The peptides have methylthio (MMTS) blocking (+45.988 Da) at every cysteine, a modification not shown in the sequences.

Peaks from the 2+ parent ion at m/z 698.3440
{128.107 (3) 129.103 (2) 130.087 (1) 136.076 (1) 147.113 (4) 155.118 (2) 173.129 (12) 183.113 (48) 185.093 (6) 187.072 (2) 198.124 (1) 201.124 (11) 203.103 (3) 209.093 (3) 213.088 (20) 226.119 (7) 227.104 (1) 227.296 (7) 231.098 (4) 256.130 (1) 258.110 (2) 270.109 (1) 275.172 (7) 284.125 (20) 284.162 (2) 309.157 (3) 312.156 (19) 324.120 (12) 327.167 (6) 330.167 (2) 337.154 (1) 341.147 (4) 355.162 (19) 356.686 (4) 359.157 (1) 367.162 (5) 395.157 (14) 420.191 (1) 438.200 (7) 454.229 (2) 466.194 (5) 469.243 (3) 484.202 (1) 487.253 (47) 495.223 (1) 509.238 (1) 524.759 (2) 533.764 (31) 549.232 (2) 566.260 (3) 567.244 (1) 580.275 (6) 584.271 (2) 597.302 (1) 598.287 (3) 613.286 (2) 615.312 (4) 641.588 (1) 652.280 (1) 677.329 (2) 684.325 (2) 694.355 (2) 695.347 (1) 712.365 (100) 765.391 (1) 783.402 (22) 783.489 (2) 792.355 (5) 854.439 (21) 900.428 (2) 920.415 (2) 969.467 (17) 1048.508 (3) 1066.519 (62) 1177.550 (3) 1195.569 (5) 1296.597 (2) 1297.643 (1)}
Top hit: VTEPDAAPQPDGAK
Estimated probability: 0.99
Theoretical neutral mass: 1394.6678 Da
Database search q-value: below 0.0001
Neutral mass: 1394.673 Da
Fragment ions: 129.103 = y1-18; 130.087 = y1-17; 147.113 = y1; 173.129 = a2; 183.113 = b2-18; 185.093 = int PD-28; 187.072 = int DA; 198.124 = int PQ-28; 201.124 = b2; 203.103 = int TE-28; 209.093 = int EP-18; 213.088 = int PD; 226.119 = int PQ; 227.104 = int EP; 231.098 = int TE; 258.110 = int DAA; 270.109 = int PDG; 275.172 = y3; 284.125 = int PDA; 312.156 = b3-18; 330.167 = b3; 341.147 = int QPD; 355.162 = int PDAA; 356.686 = y7^2+; 438.200 = int PQPD; 469.243 = y5-18; 487.253 = y5; 495.223 = int PQPDG; 524.759 = y11-18^2+; 533.764 = y11^2+; 566.260 = int PQPDGA; 580.275 = int PDAAPQ; 597.302 = y6-18; 598.287 = y12^2+; 613.286 = b6; 615.312 = y6; 684.325 = b7; 694.355 = y7-18; 712.365 = y7; 765.391 = y8-18; 783.402 = y8; 854.439 = y9; 969.467 = y10; 1048.508 = y11-18; 1066.519 = y11; 1177.550 = y12-18; 1195.569 = y12

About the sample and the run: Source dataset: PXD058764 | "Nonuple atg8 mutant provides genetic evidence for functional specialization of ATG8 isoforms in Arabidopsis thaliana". Sample organism: Arabidopsis thaliana. The sample: strain: Col-0; material: seedlings, 7-day-old; extract: streptavidin pull-down of biotinylated proteins, on-bead trypsin digest. Enzyme used for proteolysis: trypsin. Instrument: Orbitrap Exploris 480, HCD.